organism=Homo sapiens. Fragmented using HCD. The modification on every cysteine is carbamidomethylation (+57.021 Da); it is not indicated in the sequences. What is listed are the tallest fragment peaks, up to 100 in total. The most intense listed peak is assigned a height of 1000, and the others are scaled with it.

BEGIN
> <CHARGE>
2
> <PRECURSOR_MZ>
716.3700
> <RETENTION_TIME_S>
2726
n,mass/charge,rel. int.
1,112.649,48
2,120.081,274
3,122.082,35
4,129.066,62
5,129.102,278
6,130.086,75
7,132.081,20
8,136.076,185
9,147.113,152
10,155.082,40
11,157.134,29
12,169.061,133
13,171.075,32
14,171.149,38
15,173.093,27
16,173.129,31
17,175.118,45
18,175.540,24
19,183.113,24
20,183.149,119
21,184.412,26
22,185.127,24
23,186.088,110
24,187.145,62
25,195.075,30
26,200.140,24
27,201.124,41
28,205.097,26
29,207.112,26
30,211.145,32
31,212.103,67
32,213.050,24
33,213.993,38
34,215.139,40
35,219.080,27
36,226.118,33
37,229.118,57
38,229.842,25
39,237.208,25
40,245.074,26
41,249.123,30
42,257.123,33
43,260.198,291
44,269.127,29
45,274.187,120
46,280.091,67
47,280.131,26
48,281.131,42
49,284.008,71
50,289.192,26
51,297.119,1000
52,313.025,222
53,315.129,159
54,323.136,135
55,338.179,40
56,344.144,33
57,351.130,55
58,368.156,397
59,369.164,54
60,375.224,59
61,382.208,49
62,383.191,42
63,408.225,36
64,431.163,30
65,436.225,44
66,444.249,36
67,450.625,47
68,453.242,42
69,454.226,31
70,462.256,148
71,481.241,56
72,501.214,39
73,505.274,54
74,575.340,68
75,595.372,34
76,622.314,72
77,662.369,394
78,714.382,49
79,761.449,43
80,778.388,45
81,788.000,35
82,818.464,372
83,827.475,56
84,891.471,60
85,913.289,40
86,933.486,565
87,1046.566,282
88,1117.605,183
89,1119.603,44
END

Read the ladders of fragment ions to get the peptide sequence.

The precursor has m/z 716.3700 and charge 2+, which gives a neutral mass of 1430.725 Da.

y ladder from the C-terminus, baseline water + proton = 19.018:
y1 147.113: +128.095 = K
y2 260.198: +113.085 = L/I
y3 375.224: +115.026 = D
y4 462.256: +87.032 = S
y5 575.340: +113.084 = L/I
y6 662.369: +87.029 = S
y7 761.449: +99.080 = V
y8 818.464: +57.015 = G
y9 933.486: +115.022 = D
y10 1046.566: +113.080 = L/I
y11 1117.605: +71.039 = A
Mass difference, last y ion to MH+: 314.13 = a gap that could be Q + W

Partial sequence: {314.13}ALDGVSLSDLK. L = Leu or Ile.

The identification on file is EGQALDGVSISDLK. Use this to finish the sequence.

The gap of 314.13 is EGQ, calculated 314.123.
The whole peptide comes to 1430.725 Da, against 1430.725 measured.

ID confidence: confident
Labelled peaks: 129.10 -> y1-H2O | 130.09 -> y1-NH3 | 147.11 -> y1 | 157.13 -> internal AL-CO | 169.06 -> b2-H2O | 173.13 -> internal SI-CO | 183.11 -> internal SI-H2O | 185.13 -> internal AL | 186.09 -> internal GQ | 201.12 -> internal SI | 229.12 -> internal LD | 257.12 -> internal GQA | 260.20 -> y2 | 297.12 -> b3-H2O | 315.13 -> b3 | 368.16 -> b4-H2O | 375.22 -> y3 | 444.25 -> y4-H2O | 462.26 -> y4 | 481.24 -> b5-H2O | 575.34 -> y5 | 662.37 -> y6 | 761.45 -> y7 | 818.46 -> y8 | 933.49 -> y9 | 1046.57 -> y10 | 1117.61 -> y11